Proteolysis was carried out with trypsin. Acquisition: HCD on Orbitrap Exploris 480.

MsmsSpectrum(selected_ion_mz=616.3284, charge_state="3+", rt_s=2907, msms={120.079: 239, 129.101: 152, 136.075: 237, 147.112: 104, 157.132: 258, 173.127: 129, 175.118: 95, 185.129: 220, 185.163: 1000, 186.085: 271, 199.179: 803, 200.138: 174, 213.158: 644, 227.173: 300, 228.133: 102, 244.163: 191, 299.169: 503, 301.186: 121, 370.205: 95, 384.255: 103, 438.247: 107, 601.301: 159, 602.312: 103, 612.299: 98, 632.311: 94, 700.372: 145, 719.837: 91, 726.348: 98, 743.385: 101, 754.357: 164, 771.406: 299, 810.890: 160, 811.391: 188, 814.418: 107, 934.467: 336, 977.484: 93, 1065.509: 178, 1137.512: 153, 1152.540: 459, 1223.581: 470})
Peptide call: VLLANIASMYAVYHGPK (confidence 0.90)
Mods: none
Elemental formula: C86H135N21O22S
Precursor error: -9.6 ppm
Share of listed intensity explained: 74%
Bonds covered: 12 of 16
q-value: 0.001
Measured neutral mass: 1845.963 Da
Order not fixed by the main ion series: V1-L2, L3-I6
Peak labels:
147.112  y1
244.163  y2
301.186  y3
438.247  y4
601.301  y5
700.372  y6
771.406  y7
934.467  y8
1065.509  y9
1152.540  y10
1223.581  y11
612.299  y11²⁺
213.158  b2
129.101  y1-H2O
185.163  a2
186.085  internal AN
199.179  internal LL-CO
200.138  internal NI-CO
227.173  internal LL
228.133  internal NI
299.169  internal LAN
370.205  internal ANIA
136.075  immonium Y